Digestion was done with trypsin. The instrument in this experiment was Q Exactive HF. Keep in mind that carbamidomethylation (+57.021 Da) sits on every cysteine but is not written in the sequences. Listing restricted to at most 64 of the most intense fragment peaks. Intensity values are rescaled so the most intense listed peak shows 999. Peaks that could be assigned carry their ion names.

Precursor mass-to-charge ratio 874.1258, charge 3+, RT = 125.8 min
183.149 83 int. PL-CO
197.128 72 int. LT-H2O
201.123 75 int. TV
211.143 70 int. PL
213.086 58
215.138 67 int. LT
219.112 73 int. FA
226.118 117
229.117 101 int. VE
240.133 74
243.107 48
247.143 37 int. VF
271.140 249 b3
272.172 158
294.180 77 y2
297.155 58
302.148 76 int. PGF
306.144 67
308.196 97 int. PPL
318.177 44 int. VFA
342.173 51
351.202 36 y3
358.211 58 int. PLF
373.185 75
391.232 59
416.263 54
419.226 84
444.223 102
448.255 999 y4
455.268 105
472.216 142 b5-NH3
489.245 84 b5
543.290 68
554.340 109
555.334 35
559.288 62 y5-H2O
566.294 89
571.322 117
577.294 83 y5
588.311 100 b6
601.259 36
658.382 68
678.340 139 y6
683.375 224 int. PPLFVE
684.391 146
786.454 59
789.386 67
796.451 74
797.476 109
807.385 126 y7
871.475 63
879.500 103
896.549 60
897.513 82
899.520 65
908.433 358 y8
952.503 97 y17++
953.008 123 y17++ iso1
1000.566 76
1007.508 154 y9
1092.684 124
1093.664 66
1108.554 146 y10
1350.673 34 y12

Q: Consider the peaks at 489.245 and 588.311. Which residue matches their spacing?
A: For a gap of 99.066, the match is valine (V), with residue mass 99.068.

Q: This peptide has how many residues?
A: A total of 24 residues.

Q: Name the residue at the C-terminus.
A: K (lysine).

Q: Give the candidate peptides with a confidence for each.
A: GNVFAVEPPLFVELTVTETEPGFK
Assignment confidence: high
Other candidates: none in contention

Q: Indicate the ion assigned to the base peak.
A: What appears at m/z 448.255 is y4, namely the last 4 residues (PGFK), charge 1+.